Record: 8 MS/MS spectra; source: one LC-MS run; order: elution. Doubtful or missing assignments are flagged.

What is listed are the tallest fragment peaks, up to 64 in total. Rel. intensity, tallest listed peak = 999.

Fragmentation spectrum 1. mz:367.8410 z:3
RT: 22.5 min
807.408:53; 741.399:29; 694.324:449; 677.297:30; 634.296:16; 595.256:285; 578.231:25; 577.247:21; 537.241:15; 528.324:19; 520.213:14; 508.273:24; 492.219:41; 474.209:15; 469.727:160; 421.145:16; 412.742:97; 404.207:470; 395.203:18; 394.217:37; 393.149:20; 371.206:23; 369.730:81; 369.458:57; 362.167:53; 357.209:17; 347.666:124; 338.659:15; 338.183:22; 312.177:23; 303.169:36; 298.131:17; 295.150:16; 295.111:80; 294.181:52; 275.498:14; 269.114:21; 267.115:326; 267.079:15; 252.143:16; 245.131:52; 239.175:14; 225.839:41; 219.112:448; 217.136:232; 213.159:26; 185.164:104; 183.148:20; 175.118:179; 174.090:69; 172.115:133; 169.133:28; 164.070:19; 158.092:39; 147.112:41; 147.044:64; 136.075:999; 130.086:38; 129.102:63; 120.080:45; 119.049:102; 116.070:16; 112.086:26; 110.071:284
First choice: YMIVD[Dehydrated]EGHR
Confidence in the match: 0.60
Lower-ranked matches: YMIVDE[Dehydrated]GHR (0.25)
The doubt is over which residue is modified.
Matched peaks under the best match:
m/z 110.071: H immonium
m/z 112.086: R-NH3 immonium
m/z 136.075: Y immonium
m/z 158.092: y1-NH3
m/z 175.118: y1
m/z 185.164: IV-CO internal
m/z 213.159: IV internal
m/z 217.136: MI-CO internal
m/z 245.131: MI internal
m/z 267.115: a2
m/z 295.111: b2
m/z 295.150: y2-NH3
m/z 298.131: y5++
m/z 312.177: y2
m/z 338.659: y6-H2O++
m/z 347.666: y6++
m/z 362.167: parent-NH3+++
m/z 395.203: y7-H2O++
m/z 404.207: y7++
m/z 421.145: D[Dehydrated]EGH internal
m/z 469.727: y8++
m/z 577.247: y5-H2O
m/z 578.231: y5-NH3
m/z 595.256: y5
m/z 677.297: y6-NH3
m/z 694.324: y6
m/z 807.408: y7

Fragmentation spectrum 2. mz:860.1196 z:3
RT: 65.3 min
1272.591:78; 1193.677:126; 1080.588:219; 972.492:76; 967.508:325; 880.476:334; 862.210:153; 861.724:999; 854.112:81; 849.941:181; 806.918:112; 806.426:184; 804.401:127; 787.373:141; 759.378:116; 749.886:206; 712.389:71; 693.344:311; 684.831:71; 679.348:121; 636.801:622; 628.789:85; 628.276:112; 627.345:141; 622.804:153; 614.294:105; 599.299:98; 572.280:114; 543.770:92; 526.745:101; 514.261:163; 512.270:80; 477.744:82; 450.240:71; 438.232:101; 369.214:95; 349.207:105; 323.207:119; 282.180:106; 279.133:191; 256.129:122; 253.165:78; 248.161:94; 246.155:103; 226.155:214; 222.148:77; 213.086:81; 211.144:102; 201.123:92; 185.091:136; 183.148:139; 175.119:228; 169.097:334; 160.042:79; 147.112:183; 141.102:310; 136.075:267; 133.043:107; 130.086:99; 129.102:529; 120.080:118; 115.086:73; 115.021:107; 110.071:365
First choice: IRDELC[Carbamidomethyl]K[Carbamidomethyl]NGEILLSPALSYTTK
Confidence in the match: 0.90
Molecular formula: C112H188N30O37S; Matched intensity: 61%; Bond coverage: 17 of 21; Protein match: Protein polybromo-1 (PBRM1, Q86U86)
Matched peaks:
m/z 129.102: y1-H2O
m/z 130.086: y1-NH3
m/z 133.043: C(cam) immonium
m/z 136.075: Y immonium
m/z 141.102: PA-CO internal
m/z 147.112: y1
m/z 169.097: PA internal
m/z 185.091: SP internal
m/z 201.123: LS internal
m/z 248.161: y2
m/z 253.165: b2-NH3
m/z 256.129: SPA internal
m/z 282.180: PAL internal
m/z 349.207: y3
m/z 369.214: LSPA internal
m/z 477.744: b7-H2O++
m/z 512.270: y4
m/z 514.261: b4
m/z 543.770: b8++
m/z 572.280: b9++
m/z 599.299: y5
m/z 627.345: b5
m/z 636.801: b10++
m/z 684.831: b11-NH3++
m/z 693.344: b11++
m/z 712.389: y6
m/z 749.886: b12++
m/z 759.378: a6
m/z 787.373: b6
m/z 806.426: b13++
m/z 849.941: b14++
m/z 854.112: parent-H2O+++
m/z 880.476: y8
m/z 967.508: y9
m/z 972.492: b7
m/z 1080.588: y10
m/z 1193.677: y11
m/z 1272.591: b10

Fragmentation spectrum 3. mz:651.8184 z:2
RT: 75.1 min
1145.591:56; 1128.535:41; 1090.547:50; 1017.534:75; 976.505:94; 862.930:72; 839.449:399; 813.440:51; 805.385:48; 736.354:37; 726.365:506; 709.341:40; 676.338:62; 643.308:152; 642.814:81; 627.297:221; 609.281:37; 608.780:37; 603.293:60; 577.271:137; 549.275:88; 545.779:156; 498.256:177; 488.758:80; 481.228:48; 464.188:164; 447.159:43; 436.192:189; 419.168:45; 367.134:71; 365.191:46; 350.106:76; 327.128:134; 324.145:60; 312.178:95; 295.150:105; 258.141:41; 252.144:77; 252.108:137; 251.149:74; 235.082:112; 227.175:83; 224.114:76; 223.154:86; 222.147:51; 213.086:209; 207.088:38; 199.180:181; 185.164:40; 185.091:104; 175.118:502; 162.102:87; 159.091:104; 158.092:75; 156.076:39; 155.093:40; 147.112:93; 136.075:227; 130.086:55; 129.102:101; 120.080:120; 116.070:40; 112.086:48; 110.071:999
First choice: PDNHLVEWHR
Confidence in the match: 0.99
Molecular formula: C58H83N19O16; Matched intensity: 75%; Bond coverage: 9 of 9
Matched peaks:
m/z 110.071: H immonium
m/z 112.086: R-NH3 immonium
m/z 158.092: y1-NH3
m/z 159.091: W immonium
m/z 175.118: y1
m/z 185.091: a2
m/z 213.086: b2
m/z 223.154: HL-CO internal
m/z 224.114: NH-CO internal
m/z 251.149: HL internal
m/z 252.108: NH internal
m/z 295.150: y2-NH3
m/z 312.178: y2
m/z 324.145: WH internal
m/z 327.128: b3
m/z 365.191: NHL internal
m/z 367.134: DNH internal
m/z 436.192: a4
m/z 447.159: b4-NH3
m/z 464.188: b4
m/z 481.228: y3-NH3
m/z 488.758: y7++
m/z 498.256: y3
m/z 545.779: y8++
m/z 549.275: a5
m/z 577.271: b5
m/z 603.293: y9++
m/z 609.281: y4-H2O
m/z 627.297: y4
m/z 642.814: parent-H2O++
m/z 643.308: parent-NH3++
m/z 676.338: b6
m/z 709.341: y5-NH3
m/z 726.365: y5
m/z 805.385: b7
m/z 839.449: y6
m/z 976.505: y7
m/z 1090.547: y8

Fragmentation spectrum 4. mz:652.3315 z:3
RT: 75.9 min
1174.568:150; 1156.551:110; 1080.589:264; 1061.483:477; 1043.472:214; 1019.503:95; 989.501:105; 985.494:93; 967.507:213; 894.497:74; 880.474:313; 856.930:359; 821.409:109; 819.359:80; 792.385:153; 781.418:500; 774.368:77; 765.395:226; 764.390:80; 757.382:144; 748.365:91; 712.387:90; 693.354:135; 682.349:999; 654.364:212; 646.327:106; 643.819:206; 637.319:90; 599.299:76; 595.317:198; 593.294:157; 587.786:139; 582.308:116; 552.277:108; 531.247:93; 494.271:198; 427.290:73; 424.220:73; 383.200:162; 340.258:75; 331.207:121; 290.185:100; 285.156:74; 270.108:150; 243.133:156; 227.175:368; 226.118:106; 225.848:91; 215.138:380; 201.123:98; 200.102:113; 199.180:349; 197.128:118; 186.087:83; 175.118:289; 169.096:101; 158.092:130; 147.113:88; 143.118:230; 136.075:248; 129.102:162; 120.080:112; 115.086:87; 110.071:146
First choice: ELAQQVTPGDIVSTYGVR plus a sodium ion in place of a proton (+21.982 Da), site not determined
Confidence in the match: 0.90
Protein match: Bromodomain-containing protein 7 (BRD7, Q9NPI1)
Matched peaks:
m/z 136.075: Y immonium
m/z 158.092: y1-NH3
m/z 175.118: y1
m/z 200.102: AQ internal
m/z 201.123: VT internal
m/z 215.138: a2
m/z 243.133: b2
m/z 331.207: y3
m/z 424.220: b4-H2O
m/z 494.271: y4
m/z 552.277: b5-H2O
m/z 593.294: y11++
m/z 595.317: y5
m/z 643.819: y12++
m/z 646.327: parent-H2O+++
m/z 682.349: y6
m/z 693.354: y13++
m/z 757.382: y14++
m/z 764.390: y7-NH3
m/z 781.418: y7
m/z 821.409: y15++
m/z 856.930: y16++
m/z 894.497: y8
m/z 1043.472: b10-H2O
m/z 1061.483: b10
m/z 1156.551: b11-H2O
m/z 1174.568: b11

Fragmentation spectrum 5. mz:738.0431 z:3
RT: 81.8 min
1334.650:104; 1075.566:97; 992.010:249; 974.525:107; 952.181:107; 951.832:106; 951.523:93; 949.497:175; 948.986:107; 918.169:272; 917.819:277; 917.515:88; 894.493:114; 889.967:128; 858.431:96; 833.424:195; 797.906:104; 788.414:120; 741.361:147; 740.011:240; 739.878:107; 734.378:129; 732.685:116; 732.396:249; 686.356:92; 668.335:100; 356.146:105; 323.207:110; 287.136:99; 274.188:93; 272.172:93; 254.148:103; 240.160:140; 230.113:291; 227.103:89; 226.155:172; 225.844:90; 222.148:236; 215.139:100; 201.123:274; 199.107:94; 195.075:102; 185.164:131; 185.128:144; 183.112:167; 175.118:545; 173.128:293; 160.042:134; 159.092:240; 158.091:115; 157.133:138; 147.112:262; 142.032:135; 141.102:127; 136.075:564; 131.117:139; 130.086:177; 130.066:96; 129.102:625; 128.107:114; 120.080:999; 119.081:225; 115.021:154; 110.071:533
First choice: TQGFLALFSGDTGEIK[Carbamidomethyl]SEVR
Confidence in the match: 0.45
Lower-ranked matches: TQGFLALFSGDTGE[Carbamidomethyl]IKSEVR (0.15); TQGFLALFSGDTGEIKSE[Carbamidomethyl]VR (0.15)
The doubt is over which residue is modified.
Matched peaks under the best match:
m/z 120.080: F immonium
m/z 158.091: y1-NH3
m/z 175.118: y1
m/z 230.113: b2
m/z 274.188: y2
m/z 287.136: b3
m/z 741.361: y13++
m/z 797.906: y14++
m/z 833.424: y15++
m/z 889.967: y16++
m/z 974.525: y8
m/z 992.010: y18++
m/z 1075.566: y9
m/z 1334.650: y12

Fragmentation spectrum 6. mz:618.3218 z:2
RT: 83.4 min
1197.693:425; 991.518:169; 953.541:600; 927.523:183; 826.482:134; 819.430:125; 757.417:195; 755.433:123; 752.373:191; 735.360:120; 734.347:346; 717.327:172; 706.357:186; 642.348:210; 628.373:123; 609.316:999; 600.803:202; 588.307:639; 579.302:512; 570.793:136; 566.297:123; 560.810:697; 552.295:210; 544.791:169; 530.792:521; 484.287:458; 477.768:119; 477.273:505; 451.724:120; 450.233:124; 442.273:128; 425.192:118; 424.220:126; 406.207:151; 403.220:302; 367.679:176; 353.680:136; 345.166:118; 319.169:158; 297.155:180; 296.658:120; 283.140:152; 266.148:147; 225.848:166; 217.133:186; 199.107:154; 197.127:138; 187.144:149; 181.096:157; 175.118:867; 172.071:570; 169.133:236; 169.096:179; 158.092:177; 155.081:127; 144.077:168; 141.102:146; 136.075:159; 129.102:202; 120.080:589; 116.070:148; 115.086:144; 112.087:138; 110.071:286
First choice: FPTAIGM[Oxidation]VVER
Confidence in the match: 0.99
Molecular formula: C55H90N14O16S; Matched intensity: 31%; Bond coverage: 6 of 10; Protein match: Actin-like protein 6A (ACTL6A, O96019)
Matched peaks:
m/z 112.087: R-NH3 immonium
m/z 120.080: F immonium
m/z 158.092: y1-NH3
m/z 175.118: y1
m/z 217.133: a2
m/z 345.166: y6-NH3++
m/z 353.680: y6++
m/z 484.287: y4-H2O
m/z 544.791: y10++
m/z 609.316: parent-H2O++
m/z 706.357: y6
m/z 734.347: b7
m/z 755.433: y7-CH4SO
m/z 819.430: y7
m/z 927.523: y9-CH4SO
m/z 991.518: y9

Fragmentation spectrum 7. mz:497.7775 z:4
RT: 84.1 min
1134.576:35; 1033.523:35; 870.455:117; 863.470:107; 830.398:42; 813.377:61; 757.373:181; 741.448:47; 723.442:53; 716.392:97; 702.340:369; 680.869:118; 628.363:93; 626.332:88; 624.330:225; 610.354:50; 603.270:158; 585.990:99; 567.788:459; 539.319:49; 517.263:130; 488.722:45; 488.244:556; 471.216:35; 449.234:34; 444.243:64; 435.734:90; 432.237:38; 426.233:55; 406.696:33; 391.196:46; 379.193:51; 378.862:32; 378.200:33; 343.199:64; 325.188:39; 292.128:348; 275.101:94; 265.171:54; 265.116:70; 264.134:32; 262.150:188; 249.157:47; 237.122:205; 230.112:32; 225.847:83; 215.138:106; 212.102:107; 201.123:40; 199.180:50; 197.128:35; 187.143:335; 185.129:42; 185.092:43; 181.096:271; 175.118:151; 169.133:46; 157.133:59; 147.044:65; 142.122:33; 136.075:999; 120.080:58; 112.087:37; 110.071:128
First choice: TIQTIALITYLMEHK[Carbamidomethyl]R
Confidence in the match: 0.30
Lower-ranked matches: TIQTIALITYLMEH[Carbamidomethyl]KR (0.30); TIQTIALITYLME[Carbamidomethyl]HKR (0.10)
The doubt is over which residue is modified.
Matched peaks under the best match:
m/z 110.071: H immonium
m/z 112.087: R-NH3 immonium
m/z 136.075: Y immonium
m/z 157.133: IA-CO internal
m/z 175.118: y1
m/z 185.129: IA internal
m/z 187.143: a2
m/z 197.128: b2-H2O
m/z 212.102: QT-H2O internal
m/z 215.138: b2
m/z 230.112: QT internal
m/z 237.122: TY-CO internal
m/z 265.116: TY internal
m/z 325.188: b3-H2O
m/z 343.199: b3
m/z 378.200: ITY internal
m/z 378.862: y8+++
m/z 379.193: y5++
m/z 426.233: b4-H2O
m/z 435.734: y6++
m/z 444.243: b4
m/z 517.263: y7++
m/z 539.319: b5-H2O
m/z 567.788: y8++
m/z 610.354: b6-H2O
m/z 624.330: y9++
m/z 626.332: y4
m/z 628.363: b6
m/z 680.869: y10++
m/z 716.392: y11++
m/z 723.442: b7-H2O
m/z 741.448: b7
m/z 757.373: y5
m/z 870.455: y6
m/z 1033.523: y7
m/z 1134.576: y8

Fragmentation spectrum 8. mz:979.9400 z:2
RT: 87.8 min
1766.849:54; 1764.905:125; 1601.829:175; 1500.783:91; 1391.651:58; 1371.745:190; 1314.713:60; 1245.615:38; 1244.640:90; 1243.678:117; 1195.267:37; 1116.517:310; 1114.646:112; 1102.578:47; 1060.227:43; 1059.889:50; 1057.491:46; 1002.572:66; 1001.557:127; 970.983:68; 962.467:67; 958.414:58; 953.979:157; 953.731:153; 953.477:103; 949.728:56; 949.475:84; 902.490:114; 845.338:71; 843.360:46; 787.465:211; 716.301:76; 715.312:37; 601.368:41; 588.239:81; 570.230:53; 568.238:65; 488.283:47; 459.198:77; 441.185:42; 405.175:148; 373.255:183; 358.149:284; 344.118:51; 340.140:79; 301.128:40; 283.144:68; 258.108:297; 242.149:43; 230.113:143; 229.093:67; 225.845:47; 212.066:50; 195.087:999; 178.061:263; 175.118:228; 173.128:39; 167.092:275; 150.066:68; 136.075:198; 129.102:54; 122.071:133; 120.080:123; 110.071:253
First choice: [Carbamidomethyl]-AEFYFQPWAQEAVC[Carbamidomethyl]R
Confidence in the match: 0.35
Matched peaks:
m/z 120.080: F immonium
m/z 136.075: Y immonium
m/z 175.118: y1
m/z 230.113: a2
m/z 258.108: b2
m/z 405.175: b3
m/z 568.238: b4
m/z 715.312: b5
m/z 843.360: b6
m/z 1116.517: y9
m/z 1391.651: y11

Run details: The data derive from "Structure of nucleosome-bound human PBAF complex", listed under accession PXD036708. The sample material stems from Homo sapiens. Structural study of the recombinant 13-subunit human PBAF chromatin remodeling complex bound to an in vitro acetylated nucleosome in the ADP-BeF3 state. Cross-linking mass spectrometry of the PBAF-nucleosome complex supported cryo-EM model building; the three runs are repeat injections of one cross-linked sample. Digestion: trypsin. Instrument = Q Exactive; fragmentation = HCD.